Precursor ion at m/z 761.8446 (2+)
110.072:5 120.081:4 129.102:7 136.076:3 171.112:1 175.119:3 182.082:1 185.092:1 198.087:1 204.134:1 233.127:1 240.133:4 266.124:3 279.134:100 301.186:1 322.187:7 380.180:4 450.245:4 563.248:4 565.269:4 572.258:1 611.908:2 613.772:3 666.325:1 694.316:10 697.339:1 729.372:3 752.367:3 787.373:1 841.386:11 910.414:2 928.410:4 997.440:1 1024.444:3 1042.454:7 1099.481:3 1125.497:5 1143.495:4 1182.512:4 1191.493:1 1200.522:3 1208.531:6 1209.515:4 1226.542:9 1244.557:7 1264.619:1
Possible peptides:
#1 ALHQDEFSNTTPY	high
Modified residues: none
Intensity explained: 79%
Backbone bonds with an ion: 10 of 12
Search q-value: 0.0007
Source protein: Calcium-binding protein cnx1 (SMACR_04852, A0A8S8ZU24)
Order not shown by the fragments: A1-H3
Explained peaks:
- 182.08: y1+ +Y
- 279.13: y2+ +P
- 380.18: y3+ +T
- 322.19: b3+ +ALH
- 450.25: b4+ +Q
- 565.27: b5+ +D
- 694.32: b6+ +E
- 841.39: b7+ +F
- 928.41: b8+ +S
- 1042.45: b9+ +N
- 1143.50: b10+ +T
- 572.26: b10++
- 1244.56: b11+ +T
- 910.41: b8-H2O+
- 1024.44: b9-H2O+
- 1125.50: b10-H2O+
- 563.25: b10-H2O++
- 1226.54: b11-H2O+
- 613.77: b11-H2O++
- 266.12: internal HQ
- 110.07: Imm-H
- 120.08: Imm-F
- 136.08: Imm-Y

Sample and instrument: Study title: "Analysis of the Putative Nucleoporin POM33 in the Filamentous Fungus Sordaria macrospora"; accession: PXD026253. Species sampled: Sordaria macrospora. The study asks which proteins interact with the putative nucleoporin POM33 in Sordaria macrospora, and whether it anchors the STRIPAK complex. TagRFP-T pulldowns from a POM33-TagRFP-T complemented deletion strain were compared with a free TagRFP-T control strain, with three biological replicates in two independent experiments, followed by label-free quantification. The sample: material: mycelium; medium: biomalt maize medium (BMM), liquid; time: 3 days growth; extract: anti-TagRFP-T pulldown, in-gel tryptic digest. The sample was digested using trypsin. Instrument for these spectra: Q Exactive HF. Charge deconvolution was applied to those fragments whose charge was readable.